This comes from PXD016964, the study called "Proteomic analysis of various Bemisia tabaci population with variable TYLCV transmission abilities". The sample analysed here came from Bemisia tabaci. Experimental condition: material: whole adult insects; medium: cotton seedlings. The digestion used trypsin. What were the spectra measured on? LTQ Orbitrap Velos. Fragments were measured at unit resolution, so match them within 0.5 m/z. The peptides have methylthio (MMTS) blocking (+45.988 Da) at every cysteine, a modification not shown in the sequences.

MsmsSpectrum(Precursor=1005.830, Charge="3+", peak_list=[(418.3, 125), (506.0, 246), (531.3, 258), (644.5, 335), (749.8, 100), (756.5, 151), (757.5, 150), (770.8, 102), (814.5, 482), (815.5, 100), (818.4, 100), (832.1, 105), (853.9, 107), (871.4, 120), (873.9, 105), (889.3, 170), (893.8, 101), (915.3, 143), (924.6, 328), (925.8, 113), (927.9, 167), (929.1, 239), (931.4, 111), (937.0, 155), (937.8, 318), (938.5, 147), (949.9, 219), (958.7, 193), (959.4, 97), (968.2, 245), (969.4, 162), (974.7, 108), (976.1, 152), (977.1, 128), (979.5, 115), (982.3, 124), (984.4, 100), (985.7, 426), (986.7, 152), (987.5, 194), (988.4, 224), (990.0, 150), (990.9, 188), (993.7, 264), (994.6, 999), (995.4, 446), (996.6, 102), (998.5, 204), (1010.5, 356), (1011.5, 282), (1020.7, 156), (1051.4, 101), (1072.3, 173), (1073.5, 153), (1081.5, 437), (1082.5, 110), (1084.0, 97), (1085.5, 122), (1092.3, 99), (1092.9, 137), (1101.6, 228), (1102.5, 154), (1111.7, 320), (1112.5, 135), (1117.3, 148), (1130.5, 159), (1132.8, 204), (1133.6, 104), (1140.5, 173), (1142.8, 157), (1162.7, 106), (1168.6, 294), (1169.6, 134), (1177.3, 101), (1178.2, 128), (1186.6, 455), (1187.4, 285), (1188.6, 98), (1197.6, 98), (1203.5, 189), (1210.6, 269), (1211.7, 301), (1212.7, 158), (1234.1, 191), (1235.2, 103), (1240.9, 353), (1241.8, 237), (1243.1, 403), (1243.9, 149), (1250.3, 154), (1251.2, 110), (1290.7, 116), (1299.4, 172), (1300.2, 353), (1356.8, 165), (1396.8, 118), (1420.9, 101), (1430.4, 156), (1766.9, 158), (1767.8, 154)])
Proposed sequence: DHAEDYSAVESLLSNDTSAPVGLIINER, strong
PTMs: none
Calculated mass: 3014.4469 Da
Bond coverage: 12 of 27
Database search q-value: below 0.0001
From protein: Protein BCCIP homolog (BEMITA_LOCUS7196, A0A9P0F3L2)
Species: Bemisia tabaci
What each peak is: 506.0 is y(9)++ | 531.3 is y(4) | 644.5 is y(5) | 749.8 is y(14)++ | 814.5 is y(7) | 815.5 is y(7) isotope | 873.9 is b(16)++ | 889.3 is b(8) | 924.6 is b(17)++ | 988.4 is b(9) | 994.6 is b(19)-H2O++ | 1010.5 is y(9) | 1011.5 is y(9) isotope | 1081.5 is y(10) | 1082.5 is y(10) isotope | 1101.6 is b(21)++ | 1117.3 is b(10) | 1168.6 is y(11) | 1169.6 is y(11) isotope | 1186.6 is b(23)++ | 1234.1 is b(24)-H2O++ | 1243.1 is b(24)++ | 1290.7 is b(25)-H2O++ | 1356.8 is b(26)++